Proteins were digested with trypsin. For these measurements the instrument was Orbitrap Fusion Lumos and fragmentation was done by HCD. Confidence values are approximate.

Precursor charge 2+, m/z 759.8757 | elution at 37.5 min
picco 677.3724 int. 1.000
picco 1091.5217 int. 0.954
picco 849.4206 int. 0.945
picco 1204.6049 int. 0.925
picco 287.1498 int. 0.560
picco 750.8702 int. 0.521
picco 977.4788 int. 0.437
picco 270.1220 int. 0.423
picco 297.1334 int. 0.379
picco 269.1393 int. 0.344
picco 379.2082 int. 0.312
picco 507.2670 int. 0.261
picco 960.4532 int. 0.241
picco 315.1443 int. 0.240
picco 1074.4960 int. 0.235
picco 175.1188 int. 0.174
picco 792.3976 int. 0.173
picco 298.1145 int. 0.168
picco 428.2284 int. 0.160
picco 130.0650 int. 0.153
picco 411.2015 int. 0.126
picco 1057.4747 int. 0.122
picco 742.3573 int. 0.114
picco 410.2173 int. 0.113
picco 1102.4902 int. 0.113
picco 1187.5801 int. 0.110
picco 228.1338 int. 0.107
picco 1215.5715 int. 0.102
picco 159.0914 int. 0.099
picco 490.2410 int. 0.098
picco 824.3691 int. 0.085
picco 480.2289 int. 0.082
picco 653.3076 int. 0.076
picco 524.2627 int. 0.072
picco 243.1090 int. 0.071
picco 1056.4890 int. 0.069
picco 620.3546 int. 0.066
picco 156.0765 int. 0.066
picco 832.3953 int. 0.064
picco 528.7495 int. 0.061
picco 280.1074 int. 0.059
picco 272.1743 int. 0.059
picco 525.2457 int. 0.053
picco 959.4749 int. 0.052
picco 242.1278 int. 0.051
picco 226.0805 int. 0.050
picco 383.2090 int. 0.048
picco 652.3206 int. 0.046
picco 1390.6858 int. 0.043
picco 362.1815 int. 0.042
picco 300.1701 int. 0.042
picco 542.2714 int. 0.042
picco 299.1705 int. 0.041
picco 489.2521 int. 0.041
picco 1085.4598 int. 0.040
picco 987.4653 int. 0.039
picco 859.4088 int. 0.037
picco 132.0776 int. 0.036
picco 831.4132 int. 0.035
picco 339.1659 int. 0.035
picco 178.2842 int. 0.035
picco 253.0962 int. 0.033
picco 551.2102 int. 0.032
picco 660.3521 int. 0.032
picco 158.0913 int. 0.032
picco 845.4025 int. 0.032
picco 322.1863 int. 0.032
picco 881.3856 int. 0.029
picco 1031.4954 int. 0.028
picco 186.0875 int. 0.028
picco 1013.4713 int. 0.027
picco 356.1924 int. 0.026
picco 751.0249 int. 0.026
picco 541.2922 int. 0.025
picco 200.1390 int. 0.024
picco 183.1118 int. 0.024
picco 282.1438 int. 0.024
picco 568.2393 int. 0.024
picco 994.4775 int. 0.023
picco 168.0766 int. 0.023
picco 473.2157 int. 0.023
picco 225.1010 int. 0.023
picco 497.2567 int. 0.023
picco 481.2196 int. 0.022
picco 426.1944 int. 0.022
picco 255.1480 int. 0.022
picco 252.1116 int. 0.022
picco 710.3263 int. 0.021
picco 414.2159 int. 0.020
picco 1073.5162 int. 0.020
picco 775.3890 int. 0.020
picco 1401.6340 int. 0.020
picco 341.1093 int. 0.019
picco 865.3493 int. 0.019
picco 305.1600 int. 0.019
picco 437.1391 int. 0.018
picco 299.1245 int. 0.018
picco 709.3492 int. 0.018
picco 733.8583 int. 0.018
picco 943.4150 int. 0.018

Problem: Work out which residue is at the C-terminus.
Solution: Arginine (R).

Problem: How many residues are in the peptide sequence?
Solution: 13 residues long.

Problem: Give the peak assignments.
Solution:
mz,ion
175.1188,y1
322.1863,y2
379.2082,y3
507.2670,y4
620.3546,y5
677.3724,y6
792.3976,y7
849.4206,y8
977.4788,y9
1091.5217,y10
1204.6049,y11
1390.6858,y12
315.1443,b2
428.2284,b3
542.2714,b4
158.0913,y1-NH3
305.1600,y2-NH3
362.1815,y3-NH3
490.2410,y4-NH3
660.3521,y6-NH3
831.4132,y8-H2O
832.3953,y8-NH3
959.4749,y9-H2O
960.4532,y9-NH3
1073.5162,y10-H2O
1074.4960,y10-NH3
1187.5801,y11-NH3
297.1334,b2-H2O
298.1145,b2-NH3
410.2173,b3-H2O
411.2015,b3-NH3
524.2627,b4-H2O
525.2457,b4-NH3
652.3206,b5-H2O
653.3076,b5-NH3
710.3263,b6-NH3
824.3691,b7-H2O
881.3856,b8-H2O
994.4775,b9-H2O
287.1498,a2
750.8702,precursor-H2O++
186.0875,int. QG
200.1390,int. LN-CO
228.1338,int. LN
243.1090,int. NQ
272.1743,int. WL-CO
299.1705,int. GIQ
300.1701,int. WL
356.1924,int. LNQ
414.2159,int. WLN
159.0914,Imm-W

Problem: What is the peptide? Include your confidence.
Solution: {"QWLNQGDGIQGFR": "99%"}

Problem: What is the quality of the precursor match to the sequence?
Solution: From the calculated m/z, 759.8760, an error of -0.4 ppm follows.

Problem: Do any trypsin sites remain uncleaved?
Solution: Count: 0.

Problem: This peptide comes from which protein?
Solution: Transforming growth factor beta-1 proprotein (Tgfb1, P04202), residues 206 to 218.

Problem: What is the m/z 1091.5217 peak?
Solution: At m/z 1091.5217 the ion is y10, which denotes the last 10 residues (NQGDGIQGFR), charge 1+.